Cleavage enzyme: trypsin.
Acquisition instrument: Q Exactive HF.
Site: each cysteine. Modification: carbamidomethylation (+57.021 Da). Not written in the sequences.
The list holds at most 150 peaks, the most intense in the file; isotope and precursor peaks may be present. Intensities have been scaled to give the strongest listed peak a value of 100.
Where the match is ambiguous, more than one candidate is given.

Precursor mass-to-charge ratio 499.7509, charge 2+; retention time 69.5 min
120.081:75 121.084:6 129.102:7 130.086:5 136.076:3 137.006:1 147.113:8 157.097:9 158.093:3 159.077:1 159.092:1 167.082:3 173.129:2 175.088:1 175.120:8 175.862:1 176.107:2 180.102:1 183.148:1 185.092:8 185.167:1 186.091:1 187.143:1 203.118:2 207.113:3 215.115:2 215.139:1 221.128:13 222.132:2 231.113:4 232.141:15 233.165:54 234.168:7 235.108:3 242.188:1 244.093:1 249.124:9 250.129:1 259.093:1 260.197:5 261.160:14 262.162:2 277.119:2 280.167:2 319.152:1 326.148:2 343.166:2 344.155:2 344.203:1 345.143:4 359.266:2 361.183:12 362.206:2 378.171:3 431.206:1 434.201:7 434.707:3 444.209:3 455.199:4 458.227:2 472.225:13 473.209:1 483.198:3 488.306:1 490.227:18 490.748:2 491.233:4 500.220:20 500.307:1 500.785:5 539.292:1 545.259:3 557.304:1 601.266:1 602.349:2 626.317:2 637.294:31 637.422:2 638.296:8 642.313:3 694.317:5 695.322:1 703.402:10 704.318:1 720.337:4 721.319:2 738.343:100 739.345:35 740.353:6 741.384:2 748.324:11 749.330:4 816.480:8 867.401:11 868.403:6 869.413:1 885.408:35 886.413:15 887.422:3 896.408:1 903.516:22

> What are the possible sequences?
IFTFEEGR
Match confidence: 99%

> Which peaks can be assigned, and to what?
y1 = 175.12, y2 = 232.14, y3 = 361.18, y4 = 490.23, y5 = 637.29, y5²⁺ = 319.15, y6 = 738.34, y7 = 885.41, b2 = 261.16, b3 = 362.21, y1-NH3 = 158.09, y2-NH3 = 215.12, y3-NH3 = 344.16, y6-H2O = 720.34, y6-NH3 = 721.32, y7-H2O = 867.40, y7-H2O²⁺ = 434.20, a2 = 233.17, parent-H2O²⁺ = 490.75, FT-CO internal = 221.13, FT-H2O internal = 231.11, FT internal = 249.12, EE internal = 259.09, FE internal = 277.12, Imm-F = 120.08, Imm-F M+1 = 121.08, FT-CO internal M+1 = 222.13, a2 M+1 = 234.17, FT internal M+1 = 250.13, b2 M+1 = 262.16, y4 M+1 = 491.23, y5 M+1 = 638.30, y6 M+1 = 739.35, y6 M+2 = 740.35, y7-H2O M+1 = 868.40, y7-H2O M+2 = 869.41, y7 M+1 = 886.41, y7 M+2 = 887.42

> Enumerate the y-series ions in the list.
y1, y2, y3, y4, y5, y6 and y7.

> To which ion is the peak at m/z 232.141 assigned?
The annotation at m/z 232.141 is y2, which stands for the last 2 residues (GR), charge 1+.

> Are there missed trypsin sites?
No site was missed.

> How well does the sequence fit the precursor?
Compared with the calculated m/z (499.7507), the error amounts to +0.4 ppm.